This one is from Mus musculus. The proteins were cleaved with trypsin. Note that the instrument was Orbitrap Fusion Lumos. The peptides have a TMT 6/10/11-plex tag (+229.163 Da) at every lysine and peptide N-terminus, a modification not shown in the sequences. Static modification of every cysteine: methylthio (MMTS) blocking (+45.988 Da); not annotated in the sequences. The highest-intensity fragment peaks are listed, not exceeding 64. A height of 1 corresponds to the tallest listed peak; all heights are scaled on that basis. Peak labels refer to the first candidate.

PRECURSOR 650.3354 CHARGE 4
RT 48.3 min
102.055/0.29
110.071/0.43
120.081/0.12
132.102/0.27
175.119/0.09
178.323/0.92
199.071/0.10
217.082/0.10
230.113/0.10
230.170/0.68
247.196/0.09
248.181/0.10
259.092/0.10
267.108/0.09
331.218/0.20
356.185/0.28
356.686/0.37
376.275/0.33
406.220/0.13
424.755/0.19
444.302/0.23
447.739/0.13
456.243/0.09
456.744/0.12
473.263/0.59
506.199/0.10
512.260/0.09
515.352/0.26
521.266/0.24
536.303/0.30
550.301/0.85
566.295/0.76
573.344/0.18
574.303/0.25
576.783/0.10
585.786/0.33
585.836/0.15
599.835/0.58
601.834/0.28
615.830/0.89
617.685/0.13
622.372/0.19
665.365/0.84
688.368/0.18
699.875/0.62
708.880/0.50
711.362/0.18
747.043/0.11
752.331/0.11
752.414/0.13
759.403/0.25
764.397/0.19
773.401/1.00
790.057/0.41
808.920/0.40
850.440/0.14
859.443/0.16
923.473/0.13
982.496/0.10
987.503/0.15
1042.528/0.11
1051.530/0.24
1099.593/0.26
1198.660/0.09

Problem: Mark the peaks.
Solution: {"y1+ +L": 132.102, "y8+": 982.496, "b1+ +T": 331.218, "b2+ +I": 444.302, "b3+ +E": 573.344, "b6++ +TRD": 473.263, "b8++ +GE": 566.295, "b9++ +V": 615.830, "b10++ +V": 665.365, "b11++ +S": 708.880, "b12++ +E": 773.401, "b13++ +A": 808.920, "b14++ +T": 859.443, "b15++ +Q": 923.473, "b16++ +Q": 987.503, "b17++ +Q": 1051.530, "b18+++ +H": 747.043, "b19+++ +E": 790.057, "b11-H2O++": 699.875, "b12-H2O++": 764.397, "b14-H2O++": 850.440, "b17-H2O++": 1042.528, "SE-H2O internal": 199.071, "SE internal": 217.082, "TQ internal": 230.113, "HE internal": 267.108, "immonium E": 102.055, "immonium H": 110.071, "tag ion": 230.170}

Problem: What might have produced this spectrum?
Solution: TIETRDGEVVSEATQQQHEVL
Confidence in the match: very strong

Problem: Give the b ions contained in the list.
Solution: b1, b2, b3, b6, b8, b9, b10, b11, b12, b13, b14, b15, b16, b17, b18 and b19.

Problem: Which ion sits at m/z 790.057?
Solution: m/z 790.057 corresponds to b19+++, i.e. the first 19 residues (TIETRDGEVVSEATQQQHE), charge 3+.

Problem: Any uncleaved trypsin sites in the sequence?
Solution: Number missed: 1, directly after R5.